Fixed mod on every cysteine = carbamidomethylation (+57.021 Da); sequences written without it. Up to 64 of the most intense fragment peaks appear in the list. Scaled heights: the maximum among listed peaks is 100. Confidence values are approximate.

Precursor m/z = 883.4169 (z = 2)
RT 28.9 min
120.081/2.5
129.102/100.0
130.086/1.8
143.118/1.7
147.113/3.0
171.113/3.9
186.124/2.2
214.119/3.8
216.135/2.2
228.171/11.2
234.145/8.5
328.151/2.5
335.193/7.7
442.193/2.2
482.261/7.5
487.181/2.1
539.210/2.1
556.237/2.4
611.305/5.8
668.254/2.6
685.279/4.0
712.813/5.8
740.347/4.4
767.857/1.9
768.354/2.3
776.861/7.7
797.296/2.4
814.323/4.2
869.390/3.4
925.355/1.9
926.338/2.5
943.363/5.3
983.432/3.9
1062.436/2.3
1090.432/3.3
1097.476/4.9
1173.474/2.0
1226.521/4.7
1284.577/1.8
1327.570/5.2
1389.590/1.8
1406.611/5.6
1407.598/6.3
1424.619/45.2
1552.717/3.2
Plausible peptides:
* (carb)-AVKPTENNEEEFTSK (99%)
Modified residues: carbamylation on the N-terminus; Calculated mass: 1764.8166 Da; Mass error: +1.5 ppm; Intensity explained: 88%; Bonds covered: 13 of 14; Source protein: Eukaryotic translation initiation factor 5B (EIF5B, O60841); Protein positions: 80-94; Taxon: Homo sapiens; Observed mass: 1764.819 Da; Residues the ladder does not order: A1-V2
Peak annotations: 129.102 -> y1-H2O+, 1424.619 -> y12+, 228.171 -> int VK, 234.145 -> y2+, 776.861 -> y13++, 335.193 -> y3+, 482.261 -> y4+, 1407.598 -> y12-NH3+, 712.813 -> y12++, 611.305 -> y5+, 1406.611 -> y12-H2O+, 1327.570 -> y11+, 1097.476 -> y9+, 1226.521 -> y10+, 740.347 -> y6+, 685.279 -> int PTENNE, 983.432 -> y8+, 214.119 -> b2+, 869.390 -> y7+, 1552.717 -> y13+, 147.113 -> y1+, 328.151 -> int PTE, 120.081 -> immonium F, 556.237 -> int PTENN, 768.354 -> y13-NH3++, 186.124 -> a2+, 216.135 -> y2-H2O+, 442.193 -> int PTEN, 487.181 -> int ENNE, 767.857 -> y13-H2O++, 130.086 -> y1-NH3+, 1284.577 -> b11+

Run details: In terms of species, the sample is from Homo sapiens. Experimental condition: clinical group: histologically normal; time: adult; material: CD4+ T cells; extract: basic reversed-phase peptide fractionation; method: basic reversed-phase fractionation, LTQ Orbitrap Elite; fraction: 04. Fragmentation mode: HCD.